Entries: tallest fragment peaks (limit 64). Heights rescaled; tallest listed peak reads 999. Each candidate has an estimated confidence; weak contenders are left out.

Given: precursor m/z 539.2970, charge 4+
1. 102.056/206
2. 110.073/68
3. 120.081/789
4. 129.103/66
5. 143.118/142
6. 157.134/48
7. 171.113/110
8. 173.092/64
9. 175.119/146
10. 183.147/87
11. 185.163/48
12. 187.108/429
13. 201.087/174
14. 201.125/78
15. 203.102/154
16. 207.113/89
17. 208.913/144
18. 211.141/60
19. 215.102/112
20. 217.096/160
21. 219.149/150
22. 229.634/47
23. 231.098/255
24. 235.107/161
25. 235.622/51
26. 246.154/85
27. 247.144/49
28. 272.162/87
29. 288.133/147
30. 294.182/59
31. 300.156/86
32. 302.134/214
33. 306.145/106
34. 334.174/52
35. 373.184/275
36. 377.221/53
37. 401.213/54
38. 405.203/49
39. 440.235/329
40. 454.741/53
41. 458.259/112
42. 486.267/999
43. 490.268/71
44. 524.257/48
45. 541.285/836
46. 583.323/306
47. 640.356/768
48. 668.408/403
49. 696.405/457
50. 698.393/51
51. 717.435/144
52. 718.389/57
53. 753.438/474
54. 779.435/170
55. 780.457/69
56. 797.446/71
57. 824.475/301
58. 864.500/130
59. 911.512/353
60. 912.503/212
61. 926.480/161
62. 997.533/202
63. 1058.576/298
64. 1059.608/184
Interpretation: TRDLPITEAVFSALVTGHAR
Assignment confidence: confident
Modifications: none; Molecular formula: C95H156N28O29; Precursor mass error: -0.2 ppm; Share of listed intensity explained: 82%; Cleavages seen: 16 of 19; Protein: Leucine-rich PPR motif-containing protein, mitochondrial (Lrpprc, Q5SGE0); Position in protein: 224-243
Ions assigned: 486.267 -> b4 | 541.285 -> y5 | 120.081 -> immonium F | 640.356 -> y6 | 753.438 -> y7 | 696.405 -> b6 | 668.408 -> a6 | 911.512 -> y9 | 440.235 -> y4 | 583.323 -> b5 | 824.475 -> y8 | 1058.576 -> y10 | 373.184 -> b3 | 231.098 -> TE internal | 302.134 -> TEA internal | 102.056 -> immonium E | 997.533 -> b9 | 201.087 -> EA internal | 779.435 -> b7-18 | 235.107 -> FS internal | 926.480 -> b8 | 217.096 -> FS-18 internal | 203.102 -> TE-28 internal | 219.149 -> VF-28 internal | 288.133 -> FSA-18 internal | 175.119 -> y1 | 143.118 -> AV-28 internal | 171.113 -> AV internal | 306.145 -> FSA internal | 207.113 -> FS-28 internal | 272.162 -> SAL internal | 300.156 -> EAV internal | 246.154 -> y2 | 201.125 -> VT internal | 797.446 -> b7 | 490.268 -> b9-18(2+) | 110.073 -> immonium H | 173.092 -> EA-28 internal | 377.221 -> y7(2+) | 454.741 -> b8-18(2+) | 334.174 -> VFS internal | 247.144 -> VF internal | 524.257 -> y5-17

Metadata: The sample material stems from Rattus norvegicus. Sample details: material: primary hippocampal neurons, immunoprecipitate; time: 10 days in vitro. Proteins were proteolysed with trypsin. Measurements were performed with Q Exactive HF-X as the instrument. The software merged each recognised isotope cluster into one peak at charge 1.